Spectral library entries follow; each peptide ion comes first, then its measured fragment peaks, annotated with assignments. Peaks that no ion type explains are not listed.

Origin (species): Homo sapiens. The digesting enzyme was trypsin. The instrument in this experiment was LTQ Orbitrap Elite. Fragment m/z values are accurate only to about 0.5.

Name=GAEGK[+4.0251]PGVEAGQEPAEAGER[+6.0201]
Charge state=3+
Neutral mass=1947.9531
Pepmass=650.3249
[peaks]
315.1 / 4 = b(4) | 367.3 / 5 = y(3) | 368.3 / 33 = y(7)^2 | 438.3 / 13 = y(4) | 447.3 / 9 = b(5) |
496.8 / 5 = y(9)^2 | 525.6 / 9 = y(10)^2 | 543.5 / 19 = b(12)^2 | 561.1 / 11 = y(11)^2 | 608.0 / 79 = b(13)^2 |
700.4 / 5 = b(8) | 735.4 / 100 = y(7) | 736.4 / 26 = y(7) isotope | 752.2 / 27 = y(15)^2 | 756.5 / 8 = b(16)^2 |
829.5 / 10 = b(9) | 846.7 / 15 = y(17)^2 | 864.5 / 17 = y(8) | 865.6 / 6 = y(8) isotope | 900.5 / 8 = b(10) |
957.6 / 6 = b(11) | 958.5 / 3 = b(11) isotope | 992.5 / 4 = y(9) | 1049.6 / 3 = y(10) | 1085.6 / 4 = b(12) |
1214.6 / 10 = b(13) | 1215.7 / 6 = b(13) isotope
END
Assignment confidence: 0.99

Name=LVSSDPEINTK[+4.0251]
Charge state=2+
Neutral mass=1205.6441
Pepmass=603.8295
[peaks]
185.2 / 13 = a(2) | 213.1 / 18 = b(2) | 300.3 / 4 = b(3) | 366.3 / 6 = y(3) | 387.2 / 2 = b(4) |
479.3 / 3 = y(4) | 484.3 / 5 = b(5)-H2O | 497.8 / 12 = y(9)^2 | 502.3 / 28 = b(5) | 503.3 / 6 = b(5) isotope |
595.1 / 44 = precursor-H2O^2 | 705.5 / 46 = y(6) | 706.5 / 11 = y(6) isotope | 820.5 / 12 = y(7) | 821.7 / 3 = y(7) isotope |
841.6 / 6 = b(8) | 907.6 / 12 = y(8) | 908.6 / 3 = y(8) isotope | 976.6 / 4 = y(9)-H2O | 994.6 / 100 = y(9) |
995.6 / 29 = y(9) isotope
END
Assignment confidence: 0.99